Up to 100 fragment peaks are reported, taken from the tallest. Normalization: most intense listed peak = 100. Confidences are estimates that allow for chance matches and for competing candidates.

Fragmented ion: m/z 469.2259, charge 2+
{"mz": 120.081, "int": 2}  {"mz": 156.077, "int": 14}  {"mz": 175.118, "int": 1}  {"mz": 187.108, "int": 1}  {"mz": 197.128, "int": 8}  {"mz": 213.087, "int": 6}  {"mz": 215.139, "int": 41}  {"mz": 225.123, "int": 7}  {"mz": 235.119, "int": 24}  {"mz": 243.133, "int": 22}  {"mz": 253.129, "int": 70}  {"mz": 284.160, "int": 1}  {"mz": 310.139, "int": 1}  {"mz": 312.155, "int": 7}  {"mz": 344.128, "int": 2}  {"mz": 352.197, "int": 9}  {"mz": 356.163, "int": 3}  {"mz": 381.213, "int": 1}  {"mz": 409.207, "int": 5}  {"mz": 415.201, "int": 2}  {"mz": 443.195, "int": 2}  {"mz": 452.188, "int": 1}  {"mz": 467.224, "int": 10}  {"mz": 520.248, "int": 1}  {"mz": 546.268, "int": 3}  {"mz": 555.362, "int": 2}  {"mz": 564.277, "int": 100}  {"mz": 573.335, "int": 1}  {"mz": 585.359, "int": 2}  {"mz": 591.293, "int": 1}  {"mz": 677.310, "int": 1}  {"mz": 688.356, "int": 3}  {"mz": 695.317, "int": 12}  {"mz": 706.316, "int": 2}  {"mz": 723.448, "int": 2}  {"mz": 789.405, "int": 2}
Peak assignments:
156.077 → y1 +H
253.129 → y2 +P
352.197 → y3 +V
467.224 → y4 +D
564.277 → y5 +P
695.317 → y6 +M
243.133 → b2 +EL
235.119 → y2-18
546.268 → y5-18
677.310 → y6-18
225.123 → b2-18
356.163 → b3-18
215.139 → a2
197.128 → int VP
213.087 → int PD
312.155 → int PDV
344.128 → int MPD
409.207 → int PDVP
443.195 → int MPDV
Best match: ELMPDVPH (0.99)
Mass error: -0.3 ppm
Share of listed intensity explained: 92%
Cleavages seen: 6 of 7
Taxon: Schaalia odontolytica
Cleavage: one end was not made by the enzyme
Order taken from the database: E1-L2

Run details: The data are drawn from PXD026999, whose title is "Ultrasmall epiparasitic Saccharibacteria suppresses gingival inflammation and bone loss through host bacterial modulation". Sample: Schaalia odontolytica. The proteins underwent trypsin digestion. Mass spectrometer used: Orbitrap Fusion.